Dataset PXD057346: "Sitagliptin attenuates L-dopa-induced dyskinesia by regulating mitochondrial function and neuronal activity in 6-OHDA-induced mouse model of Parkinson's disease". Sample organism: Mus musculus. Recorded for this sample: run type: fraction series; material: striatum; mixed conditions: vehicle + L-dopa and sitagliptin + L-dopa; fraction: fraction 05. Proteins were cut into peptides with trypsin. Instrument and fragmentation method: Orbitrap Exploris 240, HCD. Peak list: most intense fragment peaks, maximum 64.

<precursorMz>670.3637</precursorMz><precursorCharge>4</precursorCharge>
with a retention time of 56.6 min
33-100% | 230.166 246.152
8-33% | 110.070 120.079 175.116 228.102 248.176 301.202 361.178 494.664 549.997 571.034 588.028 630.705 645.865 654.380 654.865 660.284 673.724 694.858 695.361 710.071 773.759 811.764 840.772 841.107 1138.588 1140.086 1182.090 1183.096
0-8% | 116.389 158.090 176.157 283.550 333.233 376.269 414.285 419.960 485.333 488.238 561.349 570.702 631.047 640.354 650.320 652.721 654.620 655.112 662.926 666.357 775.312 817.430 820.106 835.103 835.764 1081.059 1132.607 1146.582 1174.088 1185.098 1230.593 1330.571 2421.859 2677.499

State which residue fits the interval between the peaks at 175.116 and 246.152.
The two peaks differ by 71.036; this matches alanine (A), residue mass 71.037.

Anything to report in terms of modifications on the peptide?
Yes, this peptide has a TMT 6/10/11-plex tag on the N-terminus, a TMT 6/10/11-plex tag on K5 and a TMT 6/10/11-plex tag on K9.

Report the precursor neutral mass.
Neutral mass: 2677.426 Da; formula: (m/z − 1.00728) × 4.

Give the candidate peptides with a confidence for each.
[TMT6plex]-ALFGK[TMT6plex]EADK[TMT6plex]LEQANDDAR
Match probability: 0.99

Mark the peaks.
120.079 immonium F | 158.090 y(1)-NH3+ | 175.116 y(1)+ | 230.166 whole tag | 246.152 y(2)+ | 301.202 b(1)+ | 361.178 y(3)+ | 414.285 b(2)+ | 549.997 b(9)+++ | 561.349 b(3)+ | 630.705 b(11)+++ | 645.865 b(8)++ | 694.858 y(10)++ | 695.361 y(10)++ iso1 | 811.764 b(16)+++

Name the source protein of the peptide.
Trafficking protein particle complex subunit 5 (Trappc5, Q9CQA1), residues 96 to 113.